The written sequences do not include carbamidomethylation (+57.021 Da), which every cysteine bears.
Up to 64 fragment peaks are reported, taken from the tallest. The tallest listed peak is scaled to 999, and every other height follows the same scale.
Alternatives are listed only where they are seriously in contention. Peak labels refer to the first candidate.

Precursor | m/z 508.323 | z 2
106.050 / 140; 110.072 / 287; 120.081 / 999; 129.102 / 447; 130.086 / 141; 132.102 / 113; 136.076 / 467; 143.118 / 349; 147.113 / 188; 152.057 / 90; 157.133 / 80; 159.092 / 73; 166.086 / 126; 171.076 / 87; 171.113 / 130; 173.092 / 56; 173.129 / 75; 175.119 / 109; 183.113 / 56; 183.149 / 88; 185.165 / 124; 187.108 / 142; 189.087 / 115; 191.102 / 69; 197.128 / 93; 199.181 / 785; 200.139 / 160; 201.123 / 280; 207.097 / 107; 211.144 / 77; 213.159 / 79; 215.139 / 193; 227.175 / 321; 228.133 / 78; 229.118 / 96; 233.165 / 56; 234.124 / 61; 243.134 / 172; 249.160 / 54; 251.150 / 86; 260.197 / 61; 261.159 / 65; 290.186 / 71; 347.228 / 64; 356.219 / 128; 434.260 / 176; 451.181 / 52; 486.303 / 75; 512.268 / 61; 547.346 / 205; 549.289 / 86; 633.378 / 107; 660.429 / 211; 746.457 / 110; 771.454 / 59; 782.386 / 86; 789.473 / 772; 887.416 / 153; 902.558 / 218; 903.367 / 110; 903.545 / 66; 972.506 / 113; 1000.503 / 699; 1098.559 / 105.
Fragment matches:
y1 147.113
y2 260.197
y3 347.228
y4 434.260
y5 547.346
y6 660.429
y7 789.473
y8 902.558
b2 227.175
b3 356.219
y1-H2O 129.102
y1-NH3 130.086
a2 199.181
Proposed peptide: ILEIISSLK
Certainty: 0.99
Other contenders: none in contention
Formula: C47H86N10O14; Monoisotopic mass: 1014.6325 Da; Explained intensity: 33%; Bond coverage: 8 of 8; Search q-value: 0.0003; Protein match: Beta-hexosaminidase subunit beta (Hexb, P20060); Location: 370-378; Organism: Mus musculus

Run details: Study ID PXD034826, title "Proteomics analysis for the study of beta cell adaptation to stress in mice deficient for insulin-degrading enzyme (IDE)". Taxon: Mus musculus. Conditions of this sample: strain: NOD; material: pancreatic islets. Enzyme: trypsin. The measurements were made on timsTOF. The peak lists were processed by MaxQuant, which moves fragments of known charge to their 1+ m/z.